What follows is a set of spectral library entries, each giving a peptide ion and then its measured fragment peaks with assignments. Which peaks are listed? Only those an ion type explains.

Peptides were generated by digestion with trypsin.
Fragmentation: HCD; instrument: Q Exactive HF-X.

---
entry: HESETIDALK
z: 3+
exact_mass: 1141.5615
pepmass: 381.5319
msms:
  - [102.057, 297, "immonium E"]
  - [110.073, 338, "immonium H"]
  - [129.104, 999, "y1-18"]
  - [130.088, 487, "y1-17"]
  - [147.115, 851, "y1"]
  - [242.189, 85, "y2-18"]
  - [249.101, 72, "b2-18"]
  - [260.200, 651, "y2"]
  - [267.111, 110, "b2"]
  - [326.150, 67, "a3"]
  - [336.134, 122, "b3-18"]
  - [354.145, 189, "b3"]
  - [446.266, 84, "y4"]
  - [483.187, 86, "b4"]
Probability correct: 98%